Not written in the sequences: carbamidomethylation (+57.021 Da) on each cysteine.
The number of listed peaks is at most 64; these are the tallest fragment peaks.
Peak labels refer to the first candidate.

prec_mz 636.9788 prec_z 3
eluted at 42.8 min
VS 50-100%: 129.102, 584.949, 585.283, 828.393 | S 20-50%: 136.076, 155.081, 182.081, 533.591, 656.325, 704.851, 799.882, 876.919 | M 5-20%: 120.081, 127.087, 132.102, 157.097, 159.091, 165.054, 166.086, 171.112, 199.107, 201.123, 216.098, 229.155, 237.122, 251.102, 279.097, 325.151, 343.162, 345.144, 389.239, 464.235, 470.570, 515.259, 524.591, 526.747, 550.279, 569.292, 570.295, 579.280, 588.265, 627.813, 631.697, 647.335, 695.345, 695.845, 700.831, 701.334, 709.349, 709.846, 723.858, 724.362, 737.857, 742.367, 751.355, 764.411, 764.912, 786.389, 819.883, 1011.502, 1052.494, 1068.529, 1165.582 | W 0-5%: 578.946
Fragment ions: 129.102 is a2 | 136.076 is immonium Y | 157.097 is b2 | 159.091 is immonium W | 182.081 is y1 | 345.144 is y2 | 550.279 is y9^2+ | 584.949 is y15^3+ | 585.283 is y15^3+ isotope | 588.265 is y4 | 695.345 is b7 | 700.831 is y11^2+ | 701.334 is y11^2+ isotope | 751.355 is y12^2+ | 799.882 is y13^2+ | 819.883 is y14-NH3^2+ | 828.393 is y14^2+ | 876.919 is y15^2+
Proposed peptide: GVPGPTWDRGANLKDYY 99%
PTMs: none; Chemical formula: C87H125N23O26; Calculated monoisotopic mass: 1907.9166 Da; Matched intensity: 53%; Bonds covered: 10 of 16; Taxon: Homo sapiens; Residues whose order the peaks leave open: G1-V2, R9-L13, K14-D15

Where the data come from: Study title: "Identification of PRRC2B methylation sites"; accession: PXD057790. Species: Homo sapiens. The protein sample was treated with chymotrypsin for digestion. Mass spectrometer Q Exactive, fragmentation HCD.